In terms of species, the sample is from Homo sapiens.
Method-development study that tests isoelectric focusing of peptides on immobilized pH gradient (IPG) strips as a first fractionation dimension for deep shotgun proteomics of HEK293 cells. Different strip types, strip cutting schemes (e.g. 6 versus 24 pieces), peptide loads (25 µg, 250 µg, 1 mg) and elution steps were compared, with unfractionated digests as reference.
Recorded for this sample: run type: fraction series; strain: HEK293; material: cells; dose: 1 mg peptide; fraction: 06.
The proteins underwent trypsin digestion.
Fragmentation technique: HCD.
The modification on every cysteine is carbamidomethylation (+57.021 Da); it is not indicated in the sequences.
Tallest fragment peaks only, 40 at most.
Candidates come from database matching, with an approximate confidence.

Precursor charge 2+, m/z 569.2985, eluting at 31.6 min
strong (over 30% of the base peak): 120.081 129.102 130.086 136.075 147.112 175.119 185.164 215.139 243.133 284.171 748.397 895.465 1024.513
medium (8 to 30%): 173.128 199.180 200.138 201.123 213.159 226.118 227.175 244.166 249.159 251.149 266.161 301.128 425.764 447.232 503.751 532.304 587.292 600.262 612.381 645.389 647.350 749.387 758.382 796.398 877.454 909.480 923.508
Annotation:
* 147.112 = y1 +K
* 284.171 = y2 +H
* 447.232 = y3 +Y
* 647.350 = y5 +SL
* 748.397 = y6 +T
* 895.465 = y7 +F
* 1024.513 = y8 +Q(+0.98)
* 243.133 = b2 +IQ(+0.98)
* 129.102 = y1-H2O
* 130.086 = y1-NH3
* 266.161 = y2-H2O
* 877.454 = y7-H2O
* 503.751 = y8-H2O 2+
* 215.139 = a2
* 173.128 = int(SL-CO)
* 201.123 = int(SL)
* 301.128 = int(YH)
* 120.081 = Imm-F
* 136.075 = Imm-Y
Possible peptides:
#1 IQ(+0.98)FTSLYHK - firm, 99%
PTMs: deamidation on Q2 | Molecular formula: C54H80N12O15 | Calculated mass: 1136.5866 Da | Precursor mass error: -3.7 ppm | Explained intensity: 68% | Cleavages seen: 7 of 8 | Source protein: Forkhead box protein K1 (FOXK1, P85037) | Residues: 199-207 | Organism: Homo sapiens | Order not fixed by the main ion series: S5-L6